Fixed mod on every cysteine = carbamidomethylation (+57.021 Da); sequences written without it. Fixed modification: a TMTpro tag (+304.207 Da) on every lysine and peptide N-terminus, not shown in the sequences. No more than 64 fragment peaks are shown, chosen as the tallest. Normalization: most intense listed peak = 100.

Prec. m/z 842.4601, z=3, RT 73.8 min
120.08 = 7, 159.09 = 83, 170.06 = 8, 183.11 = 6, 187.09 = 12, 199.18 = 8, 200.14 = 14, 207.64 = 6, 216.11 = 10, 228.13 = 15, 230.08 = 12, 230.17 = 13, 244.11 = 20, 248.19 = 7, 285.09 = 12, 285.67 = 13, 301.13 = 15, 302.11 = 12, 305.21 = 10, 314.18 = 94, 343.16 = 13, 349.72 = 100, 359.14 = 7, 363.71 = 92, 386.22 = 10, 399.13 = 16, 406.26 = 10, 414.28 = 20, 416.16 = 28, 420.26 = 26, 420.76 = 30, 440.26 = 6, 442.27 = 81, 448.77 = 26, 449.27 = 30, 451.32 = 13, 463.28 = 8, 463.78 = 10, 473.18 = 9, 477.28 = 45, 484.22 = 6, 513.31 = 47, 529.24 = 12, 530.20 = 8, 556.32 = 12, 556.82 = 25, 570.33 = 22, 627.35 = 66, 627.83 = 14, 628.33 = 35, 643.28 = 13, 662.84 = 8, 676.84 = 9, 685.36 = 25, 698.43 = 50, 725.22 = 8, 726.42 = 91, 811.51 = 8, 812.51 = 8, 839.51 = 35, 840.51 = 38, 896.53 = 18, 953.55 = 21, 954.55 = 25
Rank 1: no confident match

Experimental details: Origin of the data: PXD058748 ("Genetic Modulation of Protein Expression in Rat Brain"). Species: Rattus norvegicus. Sample details: material: whole brain. Proteolytic enzyme: trypsin. MS instrument: Orbitrap Fusion | fragmentation: HCD.